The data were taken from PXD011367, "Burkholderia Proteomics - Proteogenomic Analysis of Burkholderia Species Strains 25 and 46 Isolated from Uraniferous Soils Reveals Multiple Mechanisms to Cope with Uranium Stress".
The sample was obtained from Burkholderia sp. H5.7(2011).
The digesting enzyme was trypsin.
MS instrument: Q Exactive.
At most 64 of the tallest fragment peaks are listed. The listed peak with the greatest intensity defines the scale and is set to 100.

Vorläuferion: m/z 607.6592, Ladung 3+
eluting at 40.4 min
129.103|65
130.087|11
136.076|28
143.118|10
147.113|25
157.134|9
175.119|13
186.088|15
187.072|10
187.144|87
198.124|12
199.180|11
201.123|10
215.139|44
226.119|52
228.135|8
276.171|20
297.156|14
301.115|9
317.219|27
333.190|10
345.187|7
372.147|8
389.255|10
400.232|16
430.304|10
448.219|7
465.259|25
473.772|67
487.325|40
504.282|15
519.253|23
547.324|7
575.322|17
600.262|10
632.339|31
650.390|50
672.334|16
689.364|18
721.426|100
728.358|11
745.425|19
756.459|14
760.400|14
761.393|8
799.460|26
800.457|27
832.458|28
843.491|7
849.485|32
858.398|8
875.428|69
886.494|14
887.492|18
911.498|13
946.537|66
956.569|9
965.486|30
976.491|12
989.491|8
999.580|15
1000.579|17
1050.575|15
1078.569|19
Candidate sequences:
1) FKLDANADPQAYGIGIK 0.99
Molecular formula: C83H129N21O25 | Monoisotopic mass: 1819.9468 Da | Mass error: +4.9 ppm | Matched intensity: 61% | Neutral mass: 1819.956 Da
Ions assigned: {"147.11": "y1", "317.22": "y3", "430.30": "y4", "487.33": "y5", "650.39": "y6", "721.43": "y7", "849.49": "y8", "946.54": "y9", "473.77": "y9(2+)", "276.17": "b2", "389.26": "b3", "504.28": "b4", "575.32": "b5", "689.36": "b6", "345.19": "b6(2+)", "760.40": "b7", "875.43": "b8", "129.10": "y1-18", "130.09": "y1-17", "832.46": "y8-17", "465.26": "y9-17(2+)", "672.33": "b6-17", "858.40": "b8-17", "547.32": "a5", "186.09": "internal-AN", "187.07": "internal-DA", "198.12": "internal-PQ-28", "226.12": "internal-PQ", "228.14": "internal-GIG", "297.16": "internal-PQA", "301.12": "internal-DAN", "136.08": "imm(Y)"}
Probably mixed in: RPYIYTGGGIILADASR (3+, m/z 608.33): y1 175.12, y3 333.19, y4 448.22, y5 519.25, y6 632.34, y7 745.43, b9 965.49, b10 1078.57